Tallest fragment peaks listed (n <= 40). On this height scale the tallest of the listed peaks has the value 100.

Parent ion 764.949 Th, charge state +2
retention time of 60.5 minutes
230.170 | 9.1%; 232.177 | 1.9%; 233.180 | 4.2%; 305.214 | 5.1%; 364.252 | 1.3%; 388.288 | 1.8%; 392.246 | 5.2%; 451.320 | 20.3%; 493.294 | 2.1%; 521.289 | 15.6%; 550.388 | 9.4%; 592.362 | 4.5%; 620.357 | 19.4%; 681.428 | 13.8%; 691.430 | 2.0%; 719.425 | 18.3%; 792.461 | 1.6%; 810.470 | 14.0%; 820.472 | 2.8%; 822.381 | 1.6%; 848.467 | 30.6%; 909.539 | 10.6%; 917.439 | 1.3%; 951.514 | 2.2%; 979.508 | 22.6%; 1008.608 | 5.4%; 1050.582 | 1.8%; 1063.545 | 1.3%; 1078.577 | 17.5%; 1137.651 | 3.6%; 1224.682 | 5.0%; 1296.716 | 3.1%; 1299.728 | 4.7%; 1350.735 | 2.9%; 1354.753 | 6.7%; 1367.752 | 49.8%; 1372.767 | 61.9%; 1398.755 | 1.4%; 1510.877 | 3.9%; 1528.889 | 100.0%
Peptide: (+304.21)-SEVVEMVK(+304.21)
How sure: confident
Close rivals: n/a
Elemental formula: C55[13C]14H119N11[15N]4O20S
Calculated mass: 1527.8828 Da
Matched intensity: 67%
Source protein: Phospholipid-transporting ATPase (Atp8a1, A0A8I5ZKC1)
Protein positions: 603-610
Species: Rattus norvegicus
Precursor neutral mass: 1527.883 Da
Order taken from the database: none
Fragment annotation: whole tag at 305.214 | a1 at 364.252 | b1 at 392.246 | y1 at 451.320 | a2 at 493.294 | b2 at 521.289 | y2 at 550.388 | a3 at 592.362 | b3 at 620.357 | y3 at 681.428 | a4 at 691.430 | b4 at 719.425 | y4-H2O at 792.461 | y4 at 810.470 | a5 at 820.472 | b5 at 848.467 | y5 at 909.539 | a6 at 951.514 | b6 at 979.508 | y6 at 1008.608 | a7 at 1050.582 | b7 at 1078.577 | y7 at 1137.651 | precursor at 1528.889

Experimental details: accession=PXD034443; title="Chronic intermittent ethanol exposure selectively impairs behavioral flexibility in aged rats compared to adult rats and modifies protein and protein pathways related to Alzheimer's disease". In terms of species, the sample is from Rattus norvegicus. Recorded for this sample: material: hippocampus; time: young adult (8 weeks old at start); tmt mix: ethanol gavage and water gavage rats; fraction: 23. For digestion, trypsin was used. The mass spectrometer used for acquisition was Q Exactive HF.